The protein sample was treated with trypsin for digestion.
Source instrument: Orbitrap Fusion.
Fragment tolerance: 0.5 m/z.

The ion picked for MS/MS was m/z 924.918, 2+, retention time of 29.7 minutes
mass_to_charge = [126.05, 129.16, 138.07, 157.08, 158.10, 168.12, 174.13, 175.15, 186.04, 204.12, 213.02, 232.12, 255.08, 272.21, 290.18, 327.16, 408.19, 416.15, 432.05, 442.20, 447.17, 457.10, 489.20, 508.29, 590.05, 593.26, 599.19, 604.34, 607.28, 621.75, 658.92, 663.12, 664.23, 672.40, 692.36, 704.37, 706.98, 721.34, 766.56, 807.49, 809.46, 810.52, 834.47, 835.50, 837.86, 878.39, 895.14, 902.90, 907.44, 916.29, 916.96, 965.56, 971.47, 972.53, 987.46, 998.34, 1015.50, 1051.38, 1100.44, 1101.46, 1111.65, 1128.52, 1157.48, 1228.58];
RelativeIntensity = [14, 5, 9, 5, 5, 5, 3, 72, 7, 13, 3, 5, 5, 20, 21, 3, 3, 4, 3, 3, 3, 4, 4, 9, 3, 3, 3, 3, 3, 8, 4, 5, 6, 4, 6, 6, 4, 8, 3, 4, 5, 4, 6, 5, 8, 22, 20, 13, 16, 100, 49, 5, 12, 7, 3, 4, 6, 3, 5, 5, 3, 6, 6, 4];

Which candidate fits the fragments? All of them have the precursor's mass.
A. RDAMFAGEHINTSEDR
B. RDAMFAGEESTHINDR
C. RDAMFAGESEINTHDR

A
How many b and y ions match? 18 for A, 11 for B and 13 for C.

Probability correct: 99%
Peak identities: 175.15 -> y1 +R, 290.18 -> y2 +D, 607.28 -> y5 +TSE, 721.34 -> y6 +N, 834.47 -> y7 +I, 971.47 -> y8 +H, 1100.44 -> y9 +E, 1157.48 -> y10 +G, 1228.58 -> y11 +A, 272.21 -> b2 +RD, 692.36 -> b6, 878.39 -> b8 +GE, 1015.50 -> b9 +H, 508.29 -> b9(2+), 1128.52 -> b10 +I, 621.75 -> b11(2+) +N, 157.08 -> y1-H2O, 158.10 -> y1-NH3, 489.20 -> y4-NH3, 704.37 -> y6-NH3, 255.08 -> b2-NH3, 604.34 -> b5-NH3, 129.16 -> a1, 593.26 -> a5, 987.46 -> a9, 916.29 -> precursor-H2O(2+), 972.53 -> y8 isotope